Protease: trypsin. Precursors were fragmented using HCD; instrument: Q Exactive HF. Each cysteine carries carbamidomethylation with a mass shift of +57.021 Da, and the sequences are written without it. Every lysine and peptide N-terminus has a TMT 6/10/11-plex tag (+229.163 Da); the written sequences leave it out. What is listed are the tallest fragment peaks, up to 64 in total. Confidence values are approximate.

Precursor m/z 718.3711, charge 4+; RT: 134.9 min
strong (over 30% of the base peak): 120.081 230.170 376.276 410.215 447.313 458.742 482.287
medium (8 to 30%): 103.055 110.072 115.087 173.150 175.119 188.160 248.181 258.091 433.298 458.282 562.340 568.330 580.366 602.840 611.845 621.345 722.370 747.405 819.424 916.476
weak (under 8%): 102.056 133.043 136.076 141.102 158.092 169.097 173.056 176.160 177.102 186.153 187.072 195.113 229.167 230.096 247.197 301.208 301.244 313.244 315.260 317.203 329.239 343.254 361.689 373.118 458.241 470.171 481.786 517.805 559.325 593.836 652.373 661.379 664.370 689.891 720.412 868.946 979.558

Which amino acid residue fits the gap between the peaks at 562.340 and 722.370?
The two peaks differ by 160.030; this matches cysteine (C) with carbamidomethylation, residue mass 160.031.

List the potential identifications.
KFGGDATSVGDEGGFAPPCDAK
Confidence: confident

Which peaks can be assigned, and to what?
376.276: y1 | 447.313: y2 | 562.340: y3 | 722.370: y4 | 361.689: y4^2 | 819.424: y5 | 410.215: y5^2 | 916.476: y6 | 458.742: y6^2 | 482.287: b5^2 | 517.805: b6^2 | 568.330: b7^2 | 611.845: b8^2 | 661.379: b9^2 | 689.891: b10^2 | 747.405: b11^2 | 868.946: b14^2 | 559.325: b7-H2O^2 | 602.840: b8-H2O^2 | 652.373: b9-H2O^2 | 141.102: internal-AP-CO | 169.097: internal-AP | 173.056: internal-GD | 187.072: internal-DA | 195.113: internal-PP | 230.096: internal-PC-CO | 258.091: internal-PC | 373.118: internal-PCD | 470.171: internal-PPCD | 102.056: imm E | 120.081: imm F | 133.043: imm C(cam) | 230.170: tag ion

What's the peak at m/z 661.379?
m/z 661.379, ion b9^2, the first 9 residues (KFGGDATSV), charge 2+.

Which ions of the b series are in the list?
b5, b6, b7, b8, b9, b10, b11 and b14.

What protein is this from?
phosphopyruvate hydratase (ENO1, R1ELY8), residues 221 to 242.

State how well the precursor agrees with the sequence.
The m/z should be 718.3704 in theory, so the error is +1.0 ppm.